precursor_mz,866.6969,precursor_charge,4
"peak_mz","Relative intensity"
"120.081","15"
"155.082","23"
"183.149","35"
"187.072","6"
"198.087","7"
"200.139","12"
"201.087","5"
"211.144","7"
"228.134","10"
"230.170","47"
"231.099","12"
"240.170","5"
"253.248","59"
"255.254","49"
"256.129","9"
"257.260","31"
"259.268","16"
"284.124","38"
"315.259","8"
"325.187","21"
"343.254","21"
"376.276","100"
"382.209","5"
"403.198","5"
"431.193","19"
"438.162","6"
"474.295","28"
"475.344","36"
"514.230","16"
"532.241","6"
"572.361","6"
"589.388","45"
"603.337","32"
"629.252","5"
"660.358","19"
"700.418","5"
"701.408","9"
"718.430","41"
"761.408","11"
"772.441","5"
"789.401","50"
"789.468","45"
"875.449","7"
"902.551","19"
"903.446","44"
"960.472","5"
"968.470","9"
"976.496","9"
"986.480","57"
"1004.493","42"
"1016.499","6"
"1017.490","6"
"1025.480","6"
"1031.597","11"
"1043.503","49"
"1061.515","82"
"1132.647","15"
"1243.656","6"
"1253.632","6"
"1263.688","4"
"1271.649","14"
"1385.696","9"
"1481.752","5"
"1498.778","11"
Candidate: [+229.1629]-LMEGENTGPINIGNPGEFTMTELAENVK[+229.1629]
Chance of being right: 99%
Modifications: a TMT 6/10/11-plex tag on the N-terminus and a TMT 6/10/11-plex tag on K28
Theoretical neutral mass: 3462.7417 Da
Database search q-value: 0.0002
Protein match: UDP-glucuronate decarboxylase (KIW84_057832, A0A9D4X711)
Protein positions: 257-284
Measured neutral mass: 3462.758 Da
Fragment annotation: 120.081 [immonium F], 155.082 [internal GP], 183.149 [internal PI-CO], 187.072 [internal EG], 200.139 [internal IN-CO], 201.087 [internal AE], 211.144 [internal PI], 228.134 [internal IN], 230.170 [tag ion], 231.099 [internal TE], 256.129 [internal TGP], 284.124 [internal PGE], 315.259 [a1], 325.187 [internal PIN], 343.254 [b1], 376.276 [y1], 382.209 [internal GPIN], 431.193 [internal PGEF], 474.295 [b2], 475.344 [y2], 532.241 [internal PGEFT], 572.361 [y3-NH3], 589.388 [y3], 603.337 [b3], 660.358 [b4], 700.418 [y4-H2O], 701.408 [y4-NH3], 718.430 [y4], 761.408 [a5], 772.441 [y5-NH3], 789.401 [b5], 789.468 [y5], 875.449 [a6], 902.551 [y6], 903.446 [b6], 976.496 [a7], 986.480 [b7-H2O], 1004.493 [b7], 1031.597 [y7], 1043.503 [b8-H2O], 1061.515 [b8], 1132.647 [y8], 1243.656 [a10], 1253.632 [b10-H2O], 1263.688 [y9], 1271.649 [b10], 1385.696 [b11], 1481.752 [b12-NH3], 1498.778 [b12]

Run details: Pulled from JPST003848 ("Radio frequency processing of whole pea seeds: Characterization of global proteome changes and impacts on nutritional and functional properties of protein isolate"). The analysed material came from Lathyrus oleraceus subsp. oleraceus. Sample conditions: material: seed protein isolate. Proteolytic enzyme: trypsin. Spectra were acquired on Q Exactive.